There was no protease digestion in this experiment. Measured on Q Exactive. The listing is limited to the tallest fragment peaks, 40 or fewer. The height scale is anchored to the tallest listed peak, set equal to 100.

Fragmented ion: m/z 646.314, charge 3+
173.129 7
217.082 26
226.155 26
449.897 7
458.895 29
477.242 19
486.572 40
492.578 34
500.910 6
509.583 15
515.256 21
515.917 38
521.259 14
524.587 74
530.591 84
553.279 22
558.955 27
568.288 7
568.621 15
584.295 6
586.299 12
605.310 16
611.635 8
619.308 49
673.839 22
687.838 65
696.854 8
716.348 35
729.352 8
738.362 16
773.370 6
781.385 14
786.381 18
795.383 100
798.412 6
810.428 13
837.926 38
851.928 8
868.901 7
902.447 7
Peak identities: y(2)-H2O (217.082), b(5)-H2O (568.288), b(5) (586.299), b(10)++ (619.308), b(11)++ (687.838), b(12)-H2O++ (729.352), b(12)++ (738.362), b(13)-H2O++ (786.381), b(13)++ (795.383), b(14)++ (851.928)
Possible identities:
  SNLRDNYRFAHTNIES, 90%
Theoretical neutral mass: 1935.9187 Da; Intensity explained: 32%; Protein match: Protein disulfide-isomerase A3 (Pdia3, P27773); Residues: 176-191; Taxon: Mus musculus; Order taken from the database: S1-D5, N6-A10, E15-S16